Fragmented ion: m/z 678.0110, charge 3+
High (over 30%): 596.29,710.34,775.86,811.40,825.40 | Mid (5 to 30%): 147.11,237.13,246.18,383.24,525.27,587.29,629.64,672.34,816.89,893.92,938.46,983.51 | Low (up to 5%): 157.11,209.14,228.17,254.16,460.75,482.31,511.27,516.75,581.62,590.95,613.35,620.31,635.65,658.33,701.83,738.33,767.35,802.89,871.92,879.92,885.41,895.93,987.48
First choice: RPHRPFEEPTGN[+0.9840]MVHVK - 0.98
Modified residues: deamidation on N12
Molecular formula: C89H138N28O25S
Theoretical neutral mass: 2031.0109 Da
Bonds covered: 9 of 16
Observed mass: 2031.011 Da
Order not fixed by the main ion series: H3-E7, P9-N12
Explained peaks: y1 at 147.11; y2-H2O at 228.17; b2-NH3 at 237.13; y2 at 246.18; b2 at 254.16; y3 at 383.24; b7²⁺ at 460.75; y4 at 482.31; b8-NH3²⁺ at 516.75; b8²⁺ at 525.27; y5 at 613.35; p-NH3³⁺ at 672.34; b12-NH3²⁺ at 701.83; b12²⁺ at 710.34; b13-NH3²⁺ at 767.35; b13²⁺ at 775.86; b14-NH3²⁺ at 816.89; b14²⁺ at 825.40; b15-NH3²⁺ at 885.41; b15²⁺ at 893.92; y16²⁺ at 938.46

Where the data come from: In terms of species, the sample is from Mus musculus. The sample: material: brain. Cleavage enzyme: trypsin. Measured on Q Exactive.